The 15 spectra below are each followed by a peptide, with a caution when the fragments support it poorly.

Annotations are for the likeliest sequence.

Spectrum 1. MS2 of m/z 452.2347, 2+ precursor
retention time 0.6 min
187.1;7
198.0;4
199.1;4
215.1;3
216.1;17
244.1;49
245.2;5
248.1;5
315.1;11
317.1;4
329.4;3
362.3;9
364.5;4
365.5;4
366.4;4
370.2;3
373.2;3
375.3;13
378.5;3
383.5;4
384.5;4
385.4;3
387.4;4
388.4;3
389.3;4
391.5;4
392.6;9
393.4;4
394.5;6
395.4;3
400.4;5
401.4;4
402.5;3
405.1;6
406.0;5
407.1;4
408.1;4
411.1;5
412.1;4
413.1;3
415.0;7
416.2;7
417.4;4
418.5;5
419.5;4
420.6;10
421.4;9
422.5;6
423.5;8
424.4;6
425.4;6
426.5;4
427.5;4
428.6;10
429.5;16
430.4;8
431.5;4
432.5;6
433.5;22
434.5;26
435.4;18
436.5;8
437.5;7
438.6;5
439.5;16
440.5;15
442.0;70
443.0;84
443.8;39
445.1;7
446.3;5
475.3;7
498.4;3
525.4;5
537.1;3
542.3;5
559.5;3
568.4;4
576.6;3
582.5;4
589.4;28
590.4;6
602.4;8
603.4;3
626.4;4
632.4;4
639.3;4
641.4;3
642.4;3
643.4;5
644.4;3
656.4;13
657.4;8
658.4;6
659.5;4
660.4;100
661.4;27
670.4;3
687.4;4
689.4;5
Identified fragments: a2 = 216.1, b2 = 244.1, y2 = 248.1, b3 = 315.1, y3 = 362.3, parent-H2O++ = 443.0, y4 = 475.3, b5 = 542.3, y5 = 589.4, y5 isotope = 590.4, b6-NH3 = 639.3, b6 = 656.4, y6 = 660.4, y6 isotope = 661.4
Plausible peptides:
#1 GWANLNTK (confidence 0.90)
Modifications: none | Precursor error: -6.8 ppm | Backbone bonds with an ion: 5 of 7

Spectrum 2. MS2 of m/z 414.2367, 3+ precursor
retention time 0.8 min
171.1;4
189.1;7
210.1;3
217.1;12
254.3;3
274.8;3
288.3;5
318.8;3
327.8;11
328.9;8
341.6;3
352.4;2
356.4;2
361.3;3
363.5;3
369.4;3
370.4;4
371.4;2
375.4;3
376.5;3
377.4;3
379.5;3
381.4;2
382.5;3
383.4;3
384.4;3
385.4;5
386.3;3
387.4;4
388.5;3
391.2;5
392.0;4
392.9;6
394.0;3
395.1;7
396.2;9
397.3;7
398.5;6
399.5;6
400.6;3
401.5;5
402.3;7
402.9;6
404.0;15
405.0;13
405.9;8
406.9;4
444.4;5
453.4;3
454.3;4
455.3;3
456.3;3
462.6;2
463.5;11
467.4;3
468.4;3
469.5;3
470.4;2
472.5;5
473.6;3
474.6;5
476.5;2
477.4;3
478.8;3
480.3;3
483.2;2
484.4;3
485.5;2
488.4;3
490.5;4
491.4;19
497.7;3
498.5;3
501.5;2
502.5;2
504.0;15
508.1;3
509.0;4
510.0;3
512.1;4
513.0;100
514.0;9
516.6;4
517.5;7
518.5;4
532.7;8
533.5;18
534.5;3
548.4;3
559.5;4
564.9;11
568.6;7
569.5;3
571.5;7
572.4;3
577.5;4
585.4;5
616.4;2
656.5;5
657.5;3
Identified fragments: -
Plausible peptides: unidentified

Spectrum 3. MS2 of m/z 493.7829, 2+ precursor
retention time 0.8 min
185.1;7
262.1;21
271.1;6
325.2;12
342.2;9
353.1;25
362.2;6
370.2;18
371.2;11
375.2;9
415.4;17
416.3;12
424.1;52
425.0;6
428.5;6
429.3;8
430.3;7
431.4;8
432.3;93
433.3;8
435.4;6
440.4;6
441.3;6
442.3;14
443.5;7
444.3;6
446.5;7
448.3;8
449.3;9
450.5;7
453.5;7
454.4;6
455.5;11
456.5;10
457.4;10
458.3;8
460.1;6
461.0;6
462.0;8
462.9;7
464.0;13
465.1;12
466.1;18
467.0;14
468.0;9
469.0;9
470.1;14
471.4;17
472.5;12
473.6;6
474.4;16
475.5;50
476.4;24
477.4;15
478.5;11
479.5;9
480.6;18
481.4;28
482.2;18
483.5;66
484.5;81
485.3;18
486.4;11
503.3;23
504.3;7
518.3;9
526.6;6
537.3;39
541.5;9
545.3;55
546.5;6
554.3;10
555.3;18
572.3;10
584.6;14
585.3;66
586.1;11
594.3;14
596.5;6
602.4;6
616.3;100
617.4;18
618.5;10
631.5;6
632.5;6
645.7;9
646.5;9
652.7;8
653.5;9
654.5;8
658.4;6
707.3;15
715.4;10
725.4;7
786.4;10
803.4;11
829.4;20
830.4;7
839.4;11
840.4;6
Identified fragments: y2 = 262.1, b4-H2O = 353.1, b4 = 371.2, y3 = 375.2, b5-H2O = 424.1, b5-H2O isotope = 425.0, y9++ = 429.3, y4 = 432.3, y4 isotope = 433.3, b5 = 442.3, parent-H2O++ = 484.5, b6-H2O = 537.3, y5 = 545.3, y5 isotope = 546.5, b6 = 555.3, b7-H2O = 594.3, y6 = 616.3, y6 isotope = 617.4, b8 = 725.4, y8 = 786.4
Plausible peptides:
#1 EAGLALGLSR (confidence 0.98)
Modifications: none | Precursor error: -4.5 ppm | Backbone bonds with an ion: 7 of 9

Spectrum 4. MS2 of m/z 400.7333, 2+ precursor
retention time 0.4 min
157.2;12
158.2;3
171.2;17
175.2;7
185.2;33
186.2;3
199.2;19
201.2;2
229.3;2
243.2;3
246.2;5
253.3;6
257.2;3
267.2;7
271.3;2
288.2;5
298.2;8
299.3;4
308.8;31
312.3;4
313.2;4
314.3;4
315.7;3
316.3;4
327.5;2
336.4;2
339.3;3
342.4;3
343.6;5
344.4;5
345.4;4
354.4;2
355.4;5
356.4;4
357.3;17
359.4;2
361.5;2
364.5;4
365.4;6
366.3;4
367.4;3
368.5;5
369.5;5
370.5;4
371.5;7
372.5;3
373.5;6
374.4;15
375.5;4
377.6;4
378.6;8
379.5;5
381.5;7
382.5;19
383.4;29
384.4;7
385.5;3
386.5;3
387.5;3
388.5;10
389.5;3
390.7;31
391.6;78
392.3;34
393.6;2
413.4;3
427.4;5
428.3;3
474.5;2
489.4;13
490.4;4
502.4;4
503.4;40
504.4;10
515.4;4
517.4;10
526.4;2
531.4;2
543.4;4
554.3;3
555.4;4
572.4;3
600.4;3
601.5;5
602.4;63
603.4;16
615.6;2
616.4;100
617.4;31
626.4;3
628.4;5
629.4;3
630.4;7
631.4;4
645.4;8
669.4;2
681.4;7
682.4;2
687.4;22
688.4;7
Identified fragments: a2 = 157.2, y1 = 175.2, b2 = 185.2, y2 = 246.2, b3 = 298.2, y5++ = 308.8, y3 = 374.4, y3 isotope = 375.5, parent-H2O++ = 391.6, b4 = 427.4, y4 = 503.4, y4 isotope = 504.4, b5 = 555.4, y5 = 616.4, y5 isotope = 617.4, b6 = 626.4, y6-H2O = 669.4, y6 = 687.4, y6 isotope = 688.4
Plausible peptides:
#1 IAIEQAR (confidence 0.85)
#2 something else (confidence 0.15)
Modifications: none | Precursor error: -3.9 ppm | Backbone bonds with an ion: 6 of 6

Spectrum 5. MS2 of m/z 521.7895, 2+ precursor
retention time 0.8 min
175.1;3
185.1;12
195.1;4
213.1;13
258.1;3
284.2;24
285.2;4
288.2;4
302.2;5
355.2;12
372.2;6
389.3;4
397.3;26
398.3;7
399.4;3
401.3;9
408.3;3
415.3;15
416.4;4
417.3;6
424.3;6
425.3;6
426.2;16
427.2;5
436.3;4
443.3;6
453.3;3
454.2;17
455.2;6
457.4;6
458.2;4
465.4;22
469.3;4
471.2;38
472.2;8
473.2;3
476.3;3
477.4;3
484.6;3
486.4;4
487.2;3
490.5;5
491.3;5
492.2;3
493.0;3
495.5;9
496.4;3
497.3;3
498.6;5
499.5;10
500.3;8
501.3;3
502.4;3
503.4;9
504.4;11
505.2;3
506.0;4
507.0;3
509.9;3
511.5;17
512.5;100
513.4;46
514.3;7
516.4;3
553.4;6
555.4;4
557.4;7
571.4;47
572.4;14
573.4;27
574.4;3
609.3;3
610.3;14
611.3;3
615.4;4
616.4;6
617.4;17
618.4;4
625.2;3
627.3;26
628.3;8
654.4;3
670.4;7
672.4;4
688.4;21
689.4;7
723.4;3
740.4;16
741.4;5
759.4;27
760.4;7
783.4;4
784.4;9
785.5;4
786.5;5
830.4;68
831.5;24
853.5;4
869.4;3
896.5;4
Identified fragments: -
Plausible peptides: no reliable match

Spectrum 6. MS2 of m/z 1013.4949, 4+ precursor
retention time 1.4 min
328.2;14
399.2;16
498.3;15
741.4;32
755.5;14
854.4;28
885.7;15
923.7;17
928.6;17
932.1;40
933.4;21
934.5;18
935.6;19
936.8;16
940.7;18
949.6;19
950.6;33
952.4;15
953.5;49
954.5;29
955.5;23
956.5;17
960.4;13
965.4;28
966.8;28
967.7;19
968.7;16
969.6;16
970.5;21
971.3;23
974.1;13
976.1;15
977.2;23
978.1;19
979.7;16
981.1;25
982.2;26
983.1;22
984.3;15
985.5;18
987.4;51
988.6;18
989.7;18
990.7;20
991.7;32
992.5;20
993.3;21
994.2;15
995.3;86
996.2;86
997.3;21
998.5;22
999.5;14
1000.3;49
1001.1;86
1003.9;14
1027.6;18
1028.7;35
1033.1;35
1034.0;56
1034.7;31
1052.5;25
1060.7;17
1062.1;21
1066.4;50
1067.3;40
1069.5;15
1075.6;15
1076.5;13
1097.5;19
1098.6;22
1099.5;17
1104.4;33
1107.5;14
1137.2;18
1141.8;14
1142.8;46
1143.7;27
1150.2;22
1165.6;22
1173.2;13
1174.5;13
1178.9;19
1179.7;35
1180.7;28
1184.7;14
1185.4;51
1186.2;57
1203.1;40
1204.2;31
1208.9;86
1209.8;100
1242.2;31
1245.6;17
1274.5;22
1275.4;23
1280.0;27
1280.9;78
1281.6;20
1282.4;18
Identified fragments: -
Plausible peptides: unidentified

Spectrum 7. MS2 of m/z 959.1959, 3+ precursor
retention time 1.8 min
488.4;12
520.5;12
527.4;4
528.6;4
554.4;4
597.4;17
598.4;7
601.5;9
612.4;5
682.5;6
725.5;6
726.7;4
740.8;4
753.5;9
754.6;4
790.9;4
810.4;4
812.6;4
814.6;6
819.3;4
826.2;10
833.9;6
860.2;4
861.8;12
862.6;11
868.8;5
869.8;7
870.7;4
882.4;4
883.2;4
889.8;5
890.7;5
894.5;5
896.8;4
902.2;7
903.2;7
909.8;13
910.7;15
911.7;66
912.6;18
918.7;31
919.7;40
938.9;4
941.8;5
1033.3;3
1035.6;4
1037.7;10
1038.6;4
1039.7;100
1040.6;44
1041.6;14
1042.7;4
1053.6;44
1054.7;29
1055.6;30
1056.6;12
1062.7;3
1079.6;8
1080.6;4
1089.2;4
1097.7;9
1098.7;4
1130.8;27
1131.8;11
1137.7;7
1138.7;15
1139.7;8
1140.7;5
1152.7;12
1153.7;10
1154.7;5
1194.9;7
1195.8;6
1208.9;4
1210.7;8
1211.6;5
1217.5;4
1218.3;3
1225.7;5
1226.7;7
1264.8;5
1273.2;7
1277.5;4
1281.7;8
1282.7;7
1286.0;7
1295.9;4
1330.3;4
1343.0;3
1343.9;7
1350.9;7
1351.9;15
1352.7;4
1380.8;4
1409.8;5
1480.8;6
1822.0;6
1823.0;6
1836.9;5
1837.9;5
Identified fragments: -
Plausible peptides: no peptide assigned

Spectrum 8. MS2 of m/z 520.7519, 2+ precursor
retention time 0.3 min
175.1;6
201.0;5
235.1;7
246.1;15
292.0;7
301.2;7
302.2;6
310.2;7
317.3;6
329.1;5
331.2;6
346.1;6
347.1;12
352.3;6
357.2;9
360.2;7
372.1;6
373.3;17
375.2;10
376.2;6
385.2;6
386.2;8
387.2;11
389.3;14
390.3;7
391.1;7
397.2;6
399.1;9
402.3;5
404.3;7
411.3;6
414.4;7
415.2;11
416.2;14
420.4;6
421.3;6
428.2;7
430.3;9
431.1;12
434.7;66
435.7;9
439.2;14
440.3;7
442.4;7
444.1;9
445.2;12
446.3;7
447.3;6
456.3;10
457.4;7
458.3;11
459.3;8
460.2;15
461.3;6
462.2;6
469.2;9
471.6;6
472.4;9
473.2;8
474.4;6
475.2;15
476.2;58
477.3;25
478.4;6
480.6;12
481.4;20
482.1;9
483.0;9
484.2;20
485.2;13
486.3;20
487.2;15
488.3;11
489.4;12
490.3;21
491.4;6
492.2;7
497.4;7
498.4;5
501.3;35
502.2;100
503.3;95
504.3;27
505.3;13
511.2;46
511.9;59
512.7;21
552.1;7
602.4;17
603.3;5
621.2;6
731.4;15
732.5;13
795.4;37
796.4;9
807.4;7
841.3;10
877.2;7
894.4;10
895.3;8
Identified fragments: y2 = 246.1, b3-H2O = 292.0, b3 = 310.2, y3-H2O or y6-H2O++ = 357.2, y3 = 375.2, y7++ = 434.7, b4 = 439.2, y4 = 489.4, parent-H2O++ = 511.9, y5 = 602.4, y5 isotope = 603.3, y6 = 731.4, b7 = 795.4, b7 isotope = 796.4, b8 = 894.4
Plausible peptides:
#1 GDHELNEVK (confidence 0.99)
Modifications: none | Precursor error: -4.0 ppm | Backbone bonds with an ion: 7 of 8

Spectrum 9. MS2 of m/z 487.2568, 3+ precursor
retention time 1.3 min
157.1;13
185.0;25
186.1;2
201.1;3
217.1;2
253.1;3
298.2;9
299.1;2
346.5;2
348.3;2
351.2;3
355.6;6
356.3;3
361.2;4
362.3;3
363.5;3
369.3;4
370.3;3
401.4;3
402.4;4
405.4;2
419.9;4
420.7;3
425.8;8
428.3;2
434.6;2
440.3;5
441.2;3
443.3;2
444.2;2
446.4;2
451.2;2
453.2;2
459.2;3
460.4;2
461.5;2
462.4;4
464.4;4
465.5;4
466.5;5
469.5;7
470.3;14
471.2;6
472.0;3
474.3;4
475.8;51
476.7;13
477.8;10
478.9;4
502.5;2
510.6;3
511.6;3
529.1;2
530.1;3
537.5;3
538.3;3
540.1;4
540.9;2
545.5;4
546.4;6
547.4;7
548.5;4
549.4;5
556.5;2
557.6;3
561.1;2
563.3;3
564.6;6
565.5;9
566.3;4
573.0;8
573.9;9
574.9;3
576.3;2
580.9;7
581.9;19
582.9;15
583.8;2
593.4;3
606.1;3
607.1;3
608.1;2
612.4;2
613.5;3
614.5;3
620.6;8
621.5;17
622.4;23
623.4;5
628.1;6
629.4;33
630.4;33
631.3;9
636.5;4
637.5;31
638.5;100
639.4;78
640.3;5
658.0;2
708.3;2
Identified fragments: -
Plausible peptides: no peptide assigned

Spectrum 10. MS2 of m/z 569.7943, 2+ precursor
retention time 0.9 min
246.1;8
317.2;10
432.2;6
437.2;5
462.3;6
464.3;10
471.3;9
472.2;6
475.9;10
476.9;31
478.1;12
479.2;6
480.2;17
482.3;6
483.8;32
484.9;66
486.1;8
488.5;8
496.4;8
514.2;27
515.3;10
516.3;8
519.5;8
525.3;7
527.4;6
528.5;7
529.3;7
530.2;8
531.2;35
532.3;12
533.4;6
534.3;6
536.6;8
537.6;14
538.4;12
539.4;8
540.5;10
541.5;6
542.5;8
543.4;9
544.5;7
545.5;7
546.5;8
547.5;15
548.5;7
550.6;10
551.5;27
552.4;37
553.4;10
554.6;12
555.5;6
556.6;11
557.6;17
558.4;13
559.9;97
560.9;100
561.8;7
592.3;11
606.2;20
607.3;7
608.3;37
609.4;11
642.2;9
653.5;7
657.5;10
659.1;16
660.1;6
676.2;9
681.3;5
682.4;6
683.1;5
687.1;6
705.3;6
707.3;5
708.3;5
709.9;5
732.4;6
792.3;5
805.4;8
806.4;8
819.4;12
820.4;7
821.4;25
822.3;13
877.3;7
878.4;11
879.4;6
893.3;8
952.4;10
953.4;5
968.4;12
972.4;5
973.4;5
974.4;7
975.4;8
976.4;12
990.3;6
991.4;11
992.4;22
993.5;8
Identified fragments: -
Plausible peptides: unassigned

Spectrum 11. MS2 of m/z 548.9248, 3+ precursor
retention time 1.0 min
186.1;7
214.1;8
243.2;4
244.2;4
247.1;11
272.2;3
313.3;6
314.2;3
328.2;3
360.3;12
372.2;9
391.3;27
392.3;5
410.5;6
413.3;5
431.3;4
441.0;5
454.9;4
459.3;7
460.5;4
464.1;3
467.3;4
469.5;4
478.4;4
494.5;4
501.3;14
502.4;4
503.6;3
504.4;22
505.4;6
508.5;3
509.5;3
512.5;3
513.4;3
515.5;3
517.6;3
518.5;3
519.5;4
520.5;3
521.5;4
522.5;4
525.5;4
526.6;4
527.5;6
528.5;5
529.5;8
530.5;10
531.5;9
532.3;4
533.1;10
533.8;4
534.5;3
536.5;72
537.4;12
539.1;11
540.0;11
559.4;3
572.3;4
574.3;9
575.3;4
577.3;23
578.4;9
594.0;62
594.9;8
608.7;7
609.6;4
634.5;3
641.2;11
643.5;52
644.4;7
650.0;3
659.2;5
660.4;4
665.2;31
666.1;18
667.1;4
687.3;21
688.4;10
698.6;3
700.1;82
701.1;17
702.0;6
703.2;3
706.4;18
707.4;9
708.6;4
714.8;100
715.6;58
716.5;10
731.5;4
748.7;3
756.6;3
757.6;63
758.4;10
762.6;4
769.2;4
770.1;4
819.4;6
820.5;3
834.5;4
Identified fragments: b2 = 247.1, b3 or b6-H2O++ = 360.3, b4 = 459.3, y8++ = 536.5, b5 = 574.3, b5 isotope = 575.3, y9++ = 594.0, y10++ = 643.5, y11++ = 700.1, y12++ = 757.6
Plausible peptides:
#1 MDLVDYREETFAR (confidence 0.75)
#2 something else (confidence 0.25)

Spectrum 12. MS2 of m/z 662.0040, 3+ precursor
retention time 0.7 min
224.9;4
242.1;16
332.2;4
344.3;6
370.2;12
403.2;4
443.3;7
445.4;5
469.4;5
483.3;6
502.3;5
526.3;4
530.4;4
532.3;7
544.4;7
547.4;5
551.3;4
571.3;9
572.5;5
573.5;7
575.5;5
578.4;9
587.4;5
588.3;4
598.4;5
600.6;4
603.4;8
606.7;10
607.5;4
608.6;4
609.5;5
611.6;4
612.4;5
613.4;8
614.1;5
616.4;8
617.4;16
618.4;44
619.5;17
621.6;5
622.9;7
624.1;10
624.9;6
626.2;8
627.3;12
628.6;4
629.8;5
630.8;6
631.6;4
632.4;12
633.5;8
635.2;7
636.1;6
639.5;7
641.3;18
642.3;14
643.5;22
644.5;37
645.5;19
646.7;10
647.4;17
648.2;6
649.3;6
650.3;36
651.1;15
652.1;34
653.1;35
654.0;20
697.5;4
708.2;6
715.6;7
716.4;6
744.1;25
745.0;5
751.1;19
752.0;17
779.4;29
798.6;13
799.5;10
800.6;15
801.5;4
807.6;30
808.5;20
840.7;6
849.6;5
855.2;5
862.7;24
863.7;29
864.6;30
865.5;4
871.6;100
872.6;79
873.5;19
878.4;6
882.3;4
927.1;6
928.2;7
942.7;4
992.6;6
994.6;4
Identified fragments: -
Plausible peptides: no confident match

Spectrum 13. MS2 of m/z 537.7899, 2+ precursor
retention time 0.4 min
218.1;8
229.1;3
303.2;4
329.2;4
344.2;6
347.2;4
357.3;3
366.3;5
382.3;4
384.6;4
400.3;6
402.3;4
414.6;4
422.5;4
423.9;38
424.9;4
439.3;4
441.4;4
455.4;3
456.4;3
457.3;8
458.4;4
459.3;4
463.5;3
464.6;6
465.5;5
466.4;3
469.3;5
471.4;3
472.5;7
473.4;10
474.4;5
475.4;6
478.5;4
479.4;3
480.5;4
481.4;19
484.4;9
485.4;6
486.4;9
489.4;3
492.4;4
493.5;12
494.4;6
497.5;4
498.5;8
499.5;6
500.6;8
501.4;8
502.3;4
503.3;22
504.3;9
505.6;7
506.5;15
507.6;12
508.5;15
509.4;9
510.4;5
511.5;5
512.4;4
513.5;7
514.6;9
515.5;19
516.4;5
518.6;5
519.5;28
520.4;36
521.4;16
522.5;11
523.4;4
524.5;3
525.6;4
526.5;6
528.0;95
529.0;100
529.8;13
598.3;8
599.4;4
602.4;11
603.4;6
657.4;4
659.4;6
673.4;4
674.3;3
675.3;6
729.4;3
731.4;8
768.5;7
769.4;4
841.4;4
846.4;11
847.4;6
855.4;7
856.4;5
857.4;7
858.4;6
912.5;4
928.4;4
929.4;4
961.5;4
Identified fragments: b2 = 229.1, y2 = 303.2, b3 = 344.2, y3 = 402.3, y7++ = 423.9, y8++ = 481.4, y4-NH3 = 486.4, y4 = 503.3, y4 isotope = 504.3, parent-H2O++ = 529.0, y5 = 602.4, y5 isotope = 603.4, b6 = 673.4, y6 = 731.4, y7 = 846.4, y7 isotope = 847.4, y8 = 961.5
Plausible peptides:
#1 IDDEVTVKR (confidence 0.90)
Modifications: none | Precursor error: -6.0 ppm | Backbone bonds with an ion: 7 of 8

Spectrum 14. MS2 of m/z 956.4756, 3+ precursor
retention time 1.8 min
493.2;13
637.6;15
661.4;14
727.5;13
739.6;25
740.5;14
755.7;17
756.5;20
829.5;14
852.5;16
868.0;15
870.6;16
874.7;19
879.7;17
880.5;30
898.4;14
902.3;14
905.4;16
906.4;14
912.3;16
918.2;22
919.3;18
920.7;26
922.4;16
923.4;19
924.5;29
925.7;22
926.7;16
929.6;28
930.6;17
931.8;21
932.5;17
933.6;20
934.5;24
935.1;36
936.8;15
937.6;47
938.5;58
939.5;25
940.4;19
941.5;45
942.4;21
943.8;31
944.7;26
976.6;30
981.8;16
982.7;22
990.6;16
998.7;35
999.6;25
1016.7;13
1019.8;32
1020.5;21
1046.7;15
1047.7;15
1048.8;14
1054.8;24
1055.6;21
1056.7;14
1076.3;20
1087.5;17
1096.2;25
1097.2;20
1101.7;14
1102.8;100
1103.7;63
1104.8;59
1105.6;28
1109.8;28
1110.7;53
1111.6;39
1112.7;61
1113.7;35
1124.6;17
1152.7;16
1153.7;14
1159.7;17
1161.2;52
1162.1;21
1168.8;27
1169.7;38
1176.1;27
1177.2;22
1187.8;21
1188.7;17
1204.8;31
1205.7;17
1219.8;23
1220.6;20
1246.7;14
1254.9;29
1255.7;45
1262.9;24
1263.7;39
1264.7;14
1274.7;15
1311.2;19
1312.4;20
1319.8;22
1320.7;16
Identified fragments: b16++ = 924.5, y24+++ = 937.6, y9 = 1020.5, b19++ = 1102.8, b21++ = 1187.8
Plausible peptides:
#1 GELEITDINRIYMNQGRLSVAMMGR (confidence 0.35)
#2 something else (confidence 0.65)

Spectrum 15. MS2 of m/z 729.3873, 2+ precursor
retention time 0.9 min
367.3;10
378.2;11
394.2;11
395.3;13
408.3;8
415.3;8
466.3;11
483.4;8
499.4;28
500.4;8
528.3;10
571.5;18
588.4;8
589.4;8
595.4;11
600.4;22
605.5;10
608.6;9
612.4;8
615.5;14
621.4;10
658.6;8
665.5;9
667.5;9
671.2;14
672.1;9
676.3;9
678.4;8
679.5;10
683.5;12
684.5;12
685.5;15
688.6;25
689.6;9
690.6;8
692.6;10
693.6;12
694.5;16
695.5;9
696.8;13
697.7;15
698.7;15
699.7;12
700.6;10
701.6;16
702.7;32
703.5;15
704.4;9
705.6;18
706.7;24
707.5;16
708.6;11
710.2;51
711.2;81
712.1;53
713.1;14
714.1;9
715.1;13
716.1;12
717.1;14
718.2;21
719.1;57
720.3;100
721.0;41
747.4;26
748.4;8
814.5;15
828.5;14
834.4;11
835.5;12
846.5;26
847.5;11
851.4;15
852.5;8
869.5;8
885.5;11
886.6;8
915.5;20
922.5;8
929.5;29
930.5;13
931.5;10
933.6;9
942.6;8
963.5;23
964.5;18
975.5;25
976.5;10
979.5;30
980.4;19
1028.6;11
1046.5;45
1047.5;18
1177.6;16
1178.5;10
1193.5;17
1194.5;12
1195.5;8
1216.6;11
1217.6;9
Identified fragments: b4-H2O = 394.2, b4-NH3 = 395.3, b5-NH3 = 466.3, b5 = 483.4, y5 = 499.4, y5 isotope = 500.4, b6-NH3 = 595.4, y6 = 600.4, b6 = 612.4, y13++ = 665.5, parent-H2O++ = 720.3, y7 = 747.4, y7 isotope = 748.4, y8-H2O = 828.5, y8 = 846.5, y8 isotope = 847.5, y9 = 975.5, y9 isotope = 976.5, y10-H2O or a10 = 1028.6, y10 = 1046.5, y10 isotope = 1047.5, y12 = 1216.6, y12 isotope = 1217.6
Plausible peptides:
#1 QLGIAEVM(+15.99)TPGGIR (confidence 0.99)
Modifications: oxidation on M8 | Precursor error: -7.4 ppm | Backbone bonds with an ion: 8 of 13

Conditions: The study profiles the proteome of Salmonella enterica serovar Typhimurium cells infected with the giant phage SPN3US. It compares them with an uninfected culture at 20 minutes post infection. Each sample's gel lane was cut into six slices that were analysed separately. Cells pelleted and boiled in SDS buffer; SDS-PAGE with six gel slices per lane; TCEP reduction, iodoacetamide alkylation, trypsin digestion; label-free HPLC-ESI-MS/MS on an LTQ Orbitrap Velos Pro. Protease for the digest: trypsin. Instrument: LTQ Orbitrap Velos. Fragment masses are of low resolution, good to about 0.5 m/z.